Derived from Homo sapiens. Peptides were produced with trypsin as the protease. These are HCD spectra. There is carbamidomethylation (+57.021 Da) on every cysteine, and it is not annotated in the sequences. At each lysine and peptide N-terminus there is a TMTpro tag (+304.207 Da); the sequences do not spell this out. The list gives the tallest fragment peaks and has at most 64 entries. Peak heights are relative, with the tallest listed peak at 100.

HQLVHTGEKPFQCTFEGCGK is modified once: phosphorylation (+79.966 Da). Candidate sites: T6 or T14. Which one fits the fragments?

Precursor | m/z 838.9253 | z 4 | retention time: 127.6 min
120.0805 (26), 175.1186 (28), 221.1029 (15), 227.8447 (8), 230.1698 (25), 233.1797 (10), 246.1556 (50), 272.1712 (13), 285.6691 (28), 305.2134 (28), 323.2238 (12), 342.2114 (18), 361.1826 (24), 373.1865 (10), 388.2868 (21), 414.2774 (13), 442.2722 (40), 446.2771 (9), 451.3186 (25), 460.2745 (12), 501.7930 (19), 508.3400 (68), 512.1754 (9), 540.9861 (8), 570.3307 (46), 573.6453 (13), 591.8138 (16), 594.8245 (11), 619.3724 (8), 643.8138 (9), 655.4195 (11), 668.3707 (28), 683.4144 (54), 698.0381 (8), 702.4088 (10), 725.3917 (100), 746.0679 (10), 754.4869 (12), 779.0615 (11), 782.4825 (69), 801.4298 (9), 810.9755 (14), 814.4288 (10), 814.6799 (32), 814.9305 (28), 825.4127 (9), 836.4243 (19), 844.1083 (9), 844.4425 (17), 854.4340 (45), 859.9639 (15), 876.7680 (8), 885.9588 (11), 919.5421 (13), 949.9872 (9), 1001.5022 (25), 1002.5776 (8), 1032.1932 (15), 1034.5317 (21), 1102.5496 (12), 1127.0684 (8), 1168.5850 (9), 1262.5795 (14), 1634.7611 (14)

Result: site T6, HQLVHT[Phospho]GEKPFQCTFEGCGK. When tested against b(9)++ at 859.9639, y(8) at 1262.5795 and y(11) at 1634.7611, the placement at T6 holds and the placement at T14 does not.

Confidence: high
What each peak is: 120.0805 immonium F, 285.6691 b(2)++, 305.2134 cleaved tag, 342.2114 b(3)++, 373.1865 int PFQ, 414.2774 a(1), 442.2722 b(1), 451.3186 y(1), 460.2745 b(5)++, 501.7930 b(6)-H3PO4++, 508.3400 y(2), 570.3307 b(2), 573.6453 b(9)+++, 594.8245 b(8)-H3PO4++, 619.3724 int GEK, 643.8138 b(8)++, 655.4195 a(3), 668.3707 y(3), 683.4144 b(3), 725.3917 y(4), 754.4869 a(4), 782.4825 b(4), 810.9755 b(9)-H3PO4++, 814.4288 precursor-H3PO4++++, 814.6799 precursor-H3PO4++++ iso1, 814.9305 precursor-H3PO4++++ iso2, 836.4243 y(5)-H2O, 854.4340 y(5), 859.9639 b(9)++, 876.7680 b(16)+++, 919.5421 b(5), 1001.5022 y(6), 1002.5776 b(6)-H3PO4, 1102.5496 y(7), 1127.0684 y(14)++, 1168.5850 y(15)-H3PO4++, 1262.5795 y(8), 1634.7611 y(11)